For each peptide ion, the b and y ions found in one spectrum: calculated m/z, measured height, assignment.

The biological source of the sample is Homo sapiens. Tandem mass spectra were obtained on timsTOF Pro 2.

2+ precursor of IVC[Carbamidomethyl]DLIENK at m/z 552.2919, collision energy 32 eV
990.492   250 "y8+"
891.424   999 "y7+"
731.393   340 "y6+"
714.385   437 "b6+"
616.366   763 "y5+"
601.301   184 "b5+"
503.282   843 "y4+"
488.217   385 "b4+"
390.198   354 "y3+"
373.190   656 "b3+"
261.156   399 "y2+"

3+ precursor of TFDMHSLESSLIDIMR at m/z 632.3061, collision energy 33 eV
1248.557   451 "b11+"
1176.629   426 "y10+"
1135.472   652 "b10+"
1063.545   646 "y9+"
1048.440   274 "b9+"
961.408   414 "b8+"
934.503   743 "y8+"
847.471   676 "y7+"
832.366   518 "b7+"
760.439   481 "y6+"
719.282   566 "b6+"
700.864   999 "y12++"
647.354   725 "y5+"
632.334   366 "y11++"
632.250   85 "b5+"
588.818   396 "y10++"
534.270   725 "y4+"
419.243   493 "y3+"
360.145   999 "b6++"
306.159   859 "y2+"

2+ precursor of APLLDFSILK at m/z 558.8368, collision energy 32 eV
948.576   759 "y8+"
857.477   559 "b8+"
835.492   799 "y7+"
744.393   380 "b7+"
722.408   999 "y6+"
607.381   719 "y5+"
510.292   952 "b5+"
460.313   686 "y4+"
395.265   433 "b4+"

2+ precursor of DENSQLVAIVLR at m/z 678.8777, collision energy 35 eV
1112.679   554 "y10+"
998.636   376 "y9+"
911.604   540 "y8+"
857.400   821 "b8+"
783.545   931 "y7+"
687.294   780 "b6+"
670.461   944 "y6+"
574.210   698 "b5+"
571.393   746 "y5+"
500.355   999 "y4+"
446.152   637 "b4+"
387.271   561 "y3+"
359.120   575 "b3+"
288.203   698 "y2+"

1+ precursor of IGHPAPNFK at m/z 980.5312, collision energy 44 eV
834.426   572 "b8+"
810.426   790 "y7+"
687.357   620 "b7+"
673.367   822 "y6+"
505.277   999 "y4+"
476.262   894 "b5+"
408.224   790 "y3+"
405.224   459 "b4+"

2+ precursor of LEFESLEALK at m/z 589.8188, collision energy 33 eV
1065.546   409 "y9+"
936.504   939 "y8+"
919.441   397 "b8+"
789.435   999 "y7+"
719.361   265 "b6+"
660.393   656 "y6+"
606.277   361 "b5+"
573.361   548 "y5+"
460.277   867 "y4+"
390.202   409 "b3+"
331.234   349 "y3+"
243.134   614 "b2+"